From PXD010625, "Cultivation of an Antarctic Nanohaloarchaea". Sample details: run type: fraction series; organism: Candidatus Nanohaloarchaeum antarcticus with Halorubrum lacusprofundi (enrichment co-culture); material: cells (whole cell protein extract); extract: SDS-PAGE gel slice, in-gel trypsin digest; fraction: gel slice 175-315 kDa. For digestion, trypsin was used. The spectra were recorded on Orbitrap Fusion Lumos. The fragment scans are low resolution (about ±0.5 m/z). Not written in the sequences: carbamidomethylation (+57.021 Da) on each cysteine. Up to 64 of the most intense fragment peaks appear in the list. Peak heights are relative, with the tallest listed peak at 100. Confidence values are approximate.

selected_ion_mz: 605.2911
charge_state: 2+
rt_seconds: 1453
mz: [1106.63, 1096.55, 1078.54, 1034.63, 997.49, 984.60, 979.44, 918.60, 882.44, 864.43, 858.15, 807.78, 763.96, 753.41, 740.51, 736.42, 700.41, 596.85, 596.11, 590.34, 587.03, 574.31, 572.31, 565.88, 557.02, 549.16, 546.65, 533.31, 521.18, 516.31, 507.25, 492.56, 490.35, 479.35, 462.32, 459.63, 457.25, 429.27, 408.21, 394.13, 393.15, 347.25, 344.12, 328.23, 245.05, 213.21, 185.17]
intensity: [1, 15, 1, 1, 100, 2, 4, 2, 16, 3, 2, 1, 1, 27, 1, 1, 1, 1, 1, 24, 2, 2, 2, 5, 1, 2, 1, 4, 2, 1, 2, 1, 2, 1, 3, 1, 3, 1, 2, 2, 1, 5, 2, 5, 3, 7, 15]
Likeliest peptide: IVDEYGADTAR
Conf.: 0.99
Modified residues: none
Precursor mass error: +0.3 ppm
Bond coverage: 8 of 10
Observed mass: 1208.568 Da
Fragment ions: [(347.25, "y3"), (462.32, "y4"), (533.31, "y5"), (590.34, "y6"), (753.41, "y7"), (882.44, "y8"), (997.49, "y9"), (1096.55, "y10"), (213.21, "b2"), (328.23, "b3"), (457.25, "b4"), (864.43, "y8-H2O"), (979.44, "y9-H2O"), (185.17, "a2")]